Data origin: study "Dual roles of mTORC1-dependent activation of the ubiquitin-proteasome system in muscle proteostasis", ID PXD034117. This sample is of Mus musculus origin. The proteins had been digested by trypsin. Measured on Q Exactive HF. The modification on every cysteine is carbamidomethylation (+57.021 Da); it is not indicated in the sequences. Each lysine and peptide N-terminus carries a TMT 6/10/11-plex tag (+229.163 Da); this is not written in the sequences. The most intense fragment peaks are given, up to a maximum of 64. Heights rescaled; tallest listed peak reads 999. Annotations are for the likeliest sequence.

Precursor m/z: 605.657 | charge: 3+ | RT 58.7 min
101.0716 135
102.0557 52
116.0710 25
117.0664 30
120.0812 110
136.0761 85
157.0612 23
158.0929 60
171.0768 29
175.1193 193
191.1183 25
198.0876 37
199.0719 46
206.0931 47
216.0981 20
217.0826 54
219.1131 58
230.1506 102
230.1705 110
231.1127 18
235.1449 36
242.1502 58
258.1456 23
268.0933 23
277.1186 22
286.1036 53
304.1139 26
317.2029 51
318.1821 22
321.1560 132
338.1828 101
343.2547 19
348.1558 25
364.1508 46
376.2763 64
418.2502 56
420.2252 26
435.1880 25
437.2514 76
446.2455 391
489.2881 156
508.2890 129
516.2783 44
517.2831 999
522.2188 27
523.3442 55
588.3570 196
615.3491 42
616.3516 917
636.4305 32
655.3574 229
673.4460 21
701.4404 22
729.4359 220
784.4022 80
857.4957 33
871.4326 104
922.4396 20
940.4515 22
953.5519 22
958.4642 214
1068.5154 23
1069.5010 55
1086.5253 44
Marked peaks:
| m/z | ion |
|---|---|
| 175.1193 | y1 |
| 338.1828 | y2 |
| 437.2514 | y3 |
| 508.2890 | y4 |
| 655.3574 | y5 |
| 784.4022 | y6 |
| 871.4326 | y7 |
| 958.4642 | y8 |
| 1086.5253 | y9 |
| 317.2029 | b1 |
| 446.2455 | b2 |
| 517.2831 | b3 |
| 616.3516 | b4 |
| 729.4359 | b5 |
| 857.4957 | b6 |
| 158.0929 | y1-NH3 |
| 321.1560 | y2-NH3 |
| 420.2252 | y3-NH3 |
| 940.4515 | y8-H2O |
| 1068.5154 | y9-H2O |
| 1069.5010 | y9-NH3 |
| 418.2502 | a2 |
| 489.2881 | a3 |
| 588.3570 | a4 |
| 701.4404 | a5 |
| 191.1183 | internal FA-CO |
| 198.0876 | internal QS-H2O |
| 199.0719 | internal SE-H2O |
| 216.0981 | internal QS |
| 217.0826 | internal SE |
| 219.1131 | internal FA |
| 242.1502 | internal LQ |
| 277.1186 | internal EF |
| 286.1036 | internal SSE-H2O |
| 304.1139 | internal SSE |
| 318.1821 | internal FAV |
| 348.1558 | internal EFA |
| 364.1508 | internal SEF |
| 435.1880 | internal SEFA |
| 101.0716 | imm(Q) |
| 102.0557 | imm(E) |
| 120.0812 | imm(F) |
| 136.0761 | imm(Y) |
| 230.1705 | intact tag |
Sequences that fit:
1) SEAVLQSSEFAVYR - confident
Calculated monoisotopic mass: 1813.9413 Da | Backbone bonds with an ion: 13 of 13 | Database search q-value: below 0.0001 | Protein match: Dystrophin (Dmd, P11531) | Residues: 740-753 | Taxon: Mus musculus | Residues whose order the peaks leave open: none